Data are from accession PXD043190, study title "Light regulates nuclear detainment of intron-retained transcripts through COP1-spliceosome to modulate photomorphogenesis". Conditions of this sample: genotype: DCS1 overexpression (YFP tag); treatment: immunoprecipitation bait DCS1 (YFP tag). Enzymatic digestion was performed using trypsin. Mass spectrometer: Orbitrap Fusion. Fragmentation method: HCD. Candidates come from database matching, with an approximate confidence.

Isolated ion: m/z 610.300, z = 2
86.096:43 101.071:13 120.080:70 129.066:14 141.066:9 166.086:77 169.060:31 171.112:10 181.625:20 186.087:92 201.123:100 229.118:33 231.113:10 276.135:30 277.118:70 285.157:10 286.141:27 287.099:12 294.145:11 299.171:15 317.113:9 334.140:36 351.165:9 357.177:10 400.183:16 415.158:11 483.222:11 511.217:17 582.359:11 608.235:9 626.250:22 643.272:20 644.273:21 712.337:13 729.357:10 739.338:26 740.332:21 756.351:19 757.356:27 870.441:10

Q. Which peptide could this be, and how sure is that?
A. DLGADNGLIGQF, very strong, 99%

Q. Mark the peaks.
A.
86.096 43 imm L/I
101.071 13 imm Q
120.080 70 imm F
129.066 14 int. GA
141.066 9 ?
166.086 77 y1
169.060 31 ?
171.112 10 int. LG
181.625 20 ?
186.087 92 int. GQ
201.123 100 a2
229.118 33 b2
231.113 10 ?
276.135 30 y2-H2O
277.118 70 y2-NH3
285.157 10 int. NGL
286.141 27 b3
287.099 12 int. DNG
294.145 11 y2
299.171 15 int. IGQ
317.113 9 ?
334.140 36 y3-NH3
351.165 9 y3
357.177 10 b4
400.183 16 int. DNGL
415.158 11 ?
483.222 11 ?
511.217 17 ?
582.359 11 ?
608.235 9 ?
626.250 22 ?
643.272 20 b7
644.273 21 ?
712.337 13 ?
729.357 10 ?
739.338 26 ?
740.332 21 ?
756.351 19 b8
757.356 27 ?
870.441 10 ?

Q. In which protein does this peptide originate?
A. Heat shock protein 90-5, chloroplastic (HSP90-5, Q9SIF2), residues 186 to 197 (shared; other genes: 2).

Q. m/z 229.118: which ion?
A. m/z 229.118 represents b2, namely the first 2 residues (DL), charge 1+.

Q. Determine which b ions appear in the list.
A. b2, b3, b4, b7 and b8.